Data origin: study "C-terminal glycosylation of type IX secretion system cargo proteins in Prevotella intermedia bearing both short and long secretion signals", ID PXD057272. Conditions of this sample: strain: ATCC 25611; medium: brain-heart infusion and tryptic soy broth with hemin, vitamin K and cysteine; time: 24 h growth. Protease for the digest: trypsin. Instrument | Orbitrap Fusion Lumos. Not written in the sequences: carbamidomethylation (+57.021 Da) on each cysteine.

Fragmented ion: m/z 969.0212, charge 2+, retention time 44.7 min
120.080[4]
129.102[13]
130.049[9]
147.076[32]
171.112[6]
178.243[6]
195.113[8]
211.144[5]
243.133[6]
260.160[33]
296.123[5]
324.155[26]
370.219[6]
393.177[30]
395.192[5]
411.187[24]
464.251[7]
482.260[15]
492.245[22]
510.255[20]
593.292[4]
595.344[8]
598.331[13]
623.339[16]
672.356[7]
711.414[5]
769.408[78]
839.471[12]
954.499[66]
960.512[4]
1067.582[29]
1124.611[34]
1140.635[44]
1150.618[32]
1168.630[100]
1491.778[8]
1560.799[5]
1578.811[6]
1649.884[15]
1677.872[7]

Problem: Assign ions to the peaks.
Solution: y1 +Q at 147.076 | y2 +L at 260.160 | y6 at 672.356 | y7 +P at 769.408 | b3 +VNR at 370.219 | b5 +VE at 598.331 | b6 +L at 711.414 | b7 +Q at 839.471 | b8 +D at 954.499 | b9 +I at 1067.582 | b10 +T at 1168.630 | b13 +PPE at 1491.778 | b14 +S at 1578.811 | b15 +V at 1677.872 | y1-NH3 at 130.049 | y2-NH3 at 243.133 | b10-H2O at 1150.618 | b14-H2O at 1560.799 | a10 at 1140.635 | a15 at 1649.884 | parent-NH3^2+ at 960.512 | int PP at 195.113 | int PPE at 324.155 | int PPES at 411.187 | int PPESV at 510.255 | int PPESVL at 623.339

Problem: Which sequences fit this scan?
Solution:
  VNRVELQDITPPESVLQ [0.99]

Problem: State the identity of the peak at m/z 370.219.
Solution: Ion b3 is the peak at m/z 370.219: the first 3 residues (VNR), charge 1+.